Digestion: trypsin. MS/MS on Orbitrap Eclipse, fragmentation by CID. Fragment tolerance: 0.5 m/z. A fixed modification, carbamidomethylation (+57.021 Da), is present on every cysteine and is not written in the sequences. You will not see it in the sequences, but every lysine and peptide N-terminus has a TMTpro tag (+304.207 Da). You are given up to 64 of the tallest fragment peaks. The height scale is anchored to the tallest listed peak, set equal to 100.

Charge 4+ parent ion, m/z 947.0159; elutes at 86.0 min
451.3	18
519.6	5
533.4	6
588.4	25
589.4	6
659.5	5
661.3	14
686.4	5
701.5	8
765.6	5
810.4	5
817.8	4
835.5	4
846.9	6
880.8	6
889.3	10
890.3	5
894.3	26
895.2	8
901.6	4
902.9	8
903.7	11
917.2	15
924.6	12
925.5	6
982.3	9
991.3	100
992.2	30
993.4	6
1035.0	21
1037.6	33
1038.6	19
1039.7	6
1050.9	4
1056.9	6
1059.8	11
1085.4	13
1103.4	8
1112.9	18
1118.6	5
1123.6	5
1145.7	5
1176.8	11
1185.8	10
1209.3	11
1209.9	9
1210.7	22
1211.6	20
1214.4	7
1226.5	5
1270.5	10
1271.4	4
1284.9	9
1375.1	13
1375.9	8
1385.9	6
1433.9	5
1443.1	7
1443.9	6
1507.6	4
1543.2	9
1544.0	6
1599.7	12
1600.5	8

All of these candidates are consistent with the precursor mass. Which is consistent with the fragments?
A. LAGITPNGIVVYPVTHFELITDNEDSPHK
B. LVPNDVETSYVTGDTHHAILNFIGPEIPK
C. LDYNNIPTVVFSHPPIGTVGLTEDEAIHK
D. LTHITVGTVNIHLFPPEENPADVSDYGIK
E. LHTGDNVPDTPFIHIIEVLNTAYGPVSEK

The answer is C.

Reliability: firm, 99%
Peak labels: y(1) at 451.3, b(2) at 533.4, y(2) at 588.4, y(2)+i at 589.4, y(16)^3 at 661.3, y(3) at 701.5, b(4) at 810.4, y(14)^2 at 894.3, y(5) at 901.6, b(13)^2 at 902.9, y(23)^3 at 917.2, b(5) at 924.6, b(5)+i at 925.5, y(16)-H2O^2 at 982.3, y(16)^2 at 991.3, b(6) at 1037.6, b(6)+i at 1038.6, b(16)^2 at 1056.9, y(17)^2 at 1059.8, b(17)^2 at 1085.4, y(18)^2 at 1103.4, y(7) at 1145.7, y(19)^2 at 1176.8, y(20)^2 at 1226.5, b(21)^2 at 1270.5, y(23)^2 at 1375.1, b(10) at 1433.9, b(24)^2 at 1443.1, b(25)^2 at 1507.6, b(26)^2 at 1543.2, b(27)^2 at 1599.7